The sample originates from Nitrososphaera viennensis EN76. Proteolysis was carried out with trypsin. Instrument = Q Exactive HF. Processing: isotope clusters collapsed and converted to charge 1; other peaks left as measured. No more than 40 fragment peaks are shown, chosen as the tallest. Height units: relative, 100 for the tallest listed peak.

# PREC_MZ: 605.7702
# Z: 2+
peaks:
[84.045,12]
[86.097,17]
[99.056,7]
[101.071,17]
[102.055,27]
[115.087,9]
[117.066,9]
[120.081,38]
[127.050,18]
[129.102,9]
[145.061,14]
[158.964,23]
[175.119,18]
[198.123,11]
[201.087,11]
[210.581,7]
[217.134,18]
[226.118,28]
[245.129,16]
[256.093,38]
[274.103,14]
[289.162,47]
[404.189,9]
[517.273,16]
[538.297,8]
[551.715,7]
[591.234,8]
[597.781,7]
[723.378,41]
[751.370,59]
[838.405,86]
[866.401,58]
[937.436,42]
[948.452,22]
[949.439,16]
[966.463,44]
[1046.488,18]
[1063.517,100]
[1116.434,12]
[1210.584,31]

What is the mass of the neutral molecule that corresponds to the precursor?
1209.526 Da; that is (m/z − 1.00728) times 2.

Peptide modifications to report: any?
No, none.

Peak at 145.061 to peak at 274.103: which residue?
Gap of 129.042 observed, consistent with residue mass 129.043 for glutamate (E).

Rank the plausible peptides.
1) GSEADFSIDNR (99%)

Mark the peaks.
84.05 immonium E-H2O, 86.10 immonium L/I, 102.06 immonium E, 117.07 a2, 120.08 immonium F, 127.05 b2-H2O, 145.06 b2, 175.12 y1, 201.09 internal EA, 256.09 b3-H2O, 274.10 b3, 289.16 y2, 404.19 y3, 517.27 y4, 751.37 y6, 866.40 y7, 937.44 y8

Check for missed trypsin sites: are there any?
Zero.